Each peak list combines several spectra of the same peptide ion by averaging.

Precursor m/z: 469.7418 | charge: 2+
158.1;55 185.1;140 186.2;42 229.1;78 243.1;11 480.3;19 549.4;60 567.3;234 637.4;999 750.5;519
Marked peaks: [(158.1, "y1-17"), (549.4, "y4-17"), (637.4, "y5"), (750.5, "y6")]
Peptide candidates: {"GMLAYVER": "highly likely, 90%"}
Elemental formula: C41H67N11O12S | Theoretical neutral mass: 937.4691 Da | Order not shown by the fragments: G1-M2, A4-R8

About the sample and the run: Organism of origin: Zea mays. The experiment used HCD for fragmentation. Low-resolution MS/MS; allow 0.5 m/z on fragment masses.